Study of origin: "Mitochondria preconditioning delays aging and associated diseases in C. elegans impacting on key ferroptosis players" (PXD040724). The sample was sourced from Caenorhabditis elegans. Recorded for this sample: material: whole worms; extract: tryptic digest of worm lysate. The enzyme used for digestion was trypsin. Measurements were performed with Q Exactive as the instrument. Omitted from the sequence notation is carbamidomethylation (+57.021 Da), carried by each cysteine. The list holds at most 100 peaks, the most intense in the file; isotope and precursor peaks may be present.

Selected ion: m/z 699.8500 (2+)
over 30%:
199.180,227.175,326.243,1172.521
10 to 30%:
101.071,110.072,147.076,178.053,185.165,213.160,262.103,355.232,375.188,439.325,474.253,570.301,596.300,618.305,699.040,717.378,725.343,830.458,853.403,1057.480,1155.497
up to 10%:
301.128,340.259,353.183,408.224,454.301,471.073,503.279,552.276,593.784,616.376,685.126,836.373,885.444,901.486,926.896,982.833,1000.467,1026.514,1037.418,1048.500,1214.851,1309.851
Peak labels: 408.224 (y3) | 596.300 (y5) | 725.343 (y6) | 853.403 (y7) | 1000.467 (y8) | 1057.480 (y9) | 1172.521 (y10) | 227.175 (b2) | 836.373 (y7-17) | 1155.497 (y10-17) | 199.180 (a2) | 101.071 (immonium Q)
Proposed peptides:
1. IIDGFQESTNFK [high, 99%]
Chemical formula: C63H95N15O21 | Theoretical neutral mass: 1397.6827 Da | Precursor mass error: +2.0 ppm | Bond coverage: 7 of 11 | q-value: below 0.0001 | Protein match: Putative UDP-glucuronosyltransferase ugt-46 (ugt-46, Q10941) | Order taken from the database: S8-T9, N10-K12